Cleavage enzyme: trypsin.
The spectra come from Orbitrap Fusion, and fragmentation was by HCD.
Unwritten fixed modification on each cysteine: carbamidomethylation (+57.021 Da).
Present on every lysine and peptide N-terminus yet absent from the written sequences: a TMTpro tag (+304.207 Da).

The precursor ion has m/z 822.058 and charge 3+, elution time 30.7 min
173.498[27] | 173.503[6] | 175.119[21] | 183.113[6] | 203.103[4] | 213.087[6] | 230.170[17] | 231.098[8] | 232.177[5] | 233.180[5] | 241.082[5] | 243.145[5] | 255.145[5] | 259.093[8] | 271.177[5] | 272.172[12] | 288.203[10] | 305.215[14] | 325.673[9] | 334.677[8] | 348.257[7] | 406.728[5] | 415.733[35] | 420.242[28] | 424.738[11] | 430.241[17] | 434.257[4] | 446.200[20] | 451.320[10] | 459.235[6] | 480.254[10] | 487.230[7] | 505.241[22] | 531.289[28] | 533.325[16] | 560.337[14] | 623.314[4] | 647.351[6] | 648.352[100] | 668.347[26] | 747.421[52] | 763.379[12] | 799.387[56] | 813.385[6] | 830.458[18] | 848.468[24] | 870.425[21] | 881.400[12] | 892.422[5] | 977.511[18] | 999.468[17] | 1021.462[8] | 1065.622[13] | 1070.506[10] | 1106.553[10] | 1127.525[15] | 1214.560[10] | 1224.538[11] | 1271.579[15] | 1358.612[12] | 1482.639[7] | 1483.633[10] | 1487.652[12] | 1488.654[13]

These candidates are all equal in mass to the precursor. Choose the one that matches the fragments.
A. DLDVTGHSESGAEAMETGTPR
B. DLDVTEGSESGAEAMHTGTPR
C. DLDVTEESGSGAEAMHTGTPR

Answer: C
b and y ions with a match: 9 for A, 19 for B and 22 for C.

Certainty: 0.99
Matched peaks:
m/z 648.352: b3
m/z 799.387: y7
m/z 747.421: b4
m/z 420.242: b1
m/z 531.289: y5
m/z 668.347: y6
m/z 848.468: b5
m/z 175.119: y1
m/z 870.425: y8
m/z 977.511: b6
m/z 830.458: b5-H2O
m/z 999.468: y9
m/z 430.241: y4
m/z 533.325: b2
m/z 1271.579: y13
m/z 1127.525: y11
m/z 305.215: tag ion
m/z 1488.654: y15+i
m/z 272.172: y2
m/z 1487.652: y15
m/z 1358.612: y14
m/z 1106.553: b7
m/z 1214.560: y12
m/z 1070.506: y10
m/z 325.673: y6-H2O(2+)
m/z 259.093: EE internal
m/z 231.098: TE internal
m/z 334.677: y6(2+)
m/z 213.087: TE-H2O internal
m/z 255.145: y2-NH3
m/z 241.082: EE-H2O internal
m/z 203.103: TE-CO internal